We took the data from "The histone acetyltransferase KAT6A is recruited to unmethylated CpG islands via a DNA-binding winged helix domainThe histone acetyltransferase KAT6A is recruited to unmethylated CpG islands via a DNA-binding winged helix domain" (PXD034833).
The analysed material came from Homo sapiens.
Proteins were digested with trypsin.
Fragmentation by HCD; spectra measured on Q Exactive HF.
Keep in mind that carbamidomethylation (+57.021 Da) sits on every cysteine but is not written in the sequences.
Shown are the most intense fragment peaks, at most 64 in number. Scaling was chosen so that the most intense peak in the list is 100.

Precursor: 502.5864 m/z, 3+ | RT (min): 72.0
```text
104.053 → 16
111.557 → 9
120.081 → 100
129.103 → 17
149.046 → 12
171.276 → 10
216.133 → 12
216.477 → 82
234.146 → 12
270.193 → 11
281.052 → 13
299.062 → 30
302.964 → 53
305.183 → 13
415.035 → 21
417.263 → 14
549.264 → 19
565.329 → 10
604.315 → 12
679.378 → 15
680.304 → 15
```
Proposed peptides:
  KSAFDMFNFLASK	very strong
Modified residues: none; Chemical formula: C70H104N16O19S; Calculated monoisotopic mass: 1504.7384 Da; Precursor mass error: -0.7 ppm; Intensity explained: 46%; Protein: Histone-lysine N-methyltransferase 2A (KMT2A, Q03164); Protein positions: 3772-3784; Stretches of unproven order: K1-S2, A3-D5, F9-L10, S12-K13
Marked peaks:
```text
104.053 → 16 "imm M"
111.557 → 9 "none"
120.081 → 100 "imm F"
129.103 → 17 "y1-H2O"
149.046 → 12 "none"
171.276 → 10 "none"
216.133 → 12 "b2"
216.477 → 82 "none"
234.146 → 12 "y2"
270.193 → 11 "none"
281.052 → 13 "none"
299.062 → 30 "none"
302.964 → 53 "none"
305.183 → 13 "y3"
415.035 → 21 "none"
417.263 → 14 "none"
549.264 → 19 "b5"
565.329 → 10 "y5"
604.315 → 12 "none"
679.378 → 15 "y6"
680.304 → 15 "b6"
```